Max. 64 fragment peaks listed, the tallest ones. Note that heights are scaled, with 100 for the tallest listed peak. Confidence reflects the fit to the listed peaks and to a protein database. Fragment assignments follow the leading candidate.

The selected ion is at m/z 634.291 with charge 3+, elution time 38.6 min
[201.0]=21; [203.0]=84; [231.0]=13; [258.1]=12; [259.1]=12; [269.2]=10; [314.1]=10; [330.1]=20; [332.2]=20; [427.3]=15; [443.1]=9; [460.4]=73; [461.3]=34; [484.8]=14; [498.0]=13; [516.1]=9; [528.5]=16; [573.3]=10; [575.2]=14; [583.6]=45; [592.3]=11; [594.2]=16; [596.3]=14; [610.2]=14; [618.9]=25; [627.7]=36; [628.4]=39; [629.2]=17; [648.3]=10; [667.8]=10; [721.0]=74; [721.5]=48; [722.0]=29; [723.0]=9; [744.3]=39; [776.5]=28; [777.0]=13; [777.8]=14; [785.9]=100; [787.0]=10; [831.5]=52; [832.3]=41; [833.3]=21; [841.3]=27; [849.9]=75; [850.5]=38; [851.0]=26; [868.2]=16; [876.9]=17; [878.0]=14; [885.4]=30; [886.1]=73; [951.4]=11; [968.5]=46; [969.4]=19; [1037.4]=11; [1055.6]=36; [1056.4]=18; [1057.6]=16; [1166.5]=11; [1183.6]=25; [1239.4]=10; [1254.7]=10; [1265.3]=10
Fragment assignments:
460.4	y4
573.3	y5
744.3	y7
831.5	y8
968.5	y9
484.8	y9++
1055.6	y10
528.5	y10++
1183.6	y11
592.3	y11++
1254.7	y12
627.7	y12++
721.0	y13++
849.9	y15++
885.4	y16++
203.0	b2
332.2	b3
258.1	y2-H2O
314.1	b3-H2O
443.1	b4-H2O or y4-NH3
969.4	y9 isotope
Candidate sequences:
1. MAEEWAQSHSGNLPSTR - 0.99
Modifications: none | Elemental formula: C79H121N25O28S | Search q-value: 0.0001 | Measured neutral mass: 1899.851 Da

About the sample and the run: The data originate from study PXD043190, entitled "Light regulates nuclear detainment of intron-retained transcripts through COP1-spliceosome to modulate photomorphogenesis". The material is from Arabidopsis thaliana. Conditions of this sample: genotype: DCS5 overexpression (YFP tag); treatment: immunoprecipitation bait DCS5 (YFP tag). Protein digestion was performed with trypsin. Spectra were acquired by HCD fragmentation; the instrument was Orbitrap Fusion. Fragment tolerance: 0.5 m/z.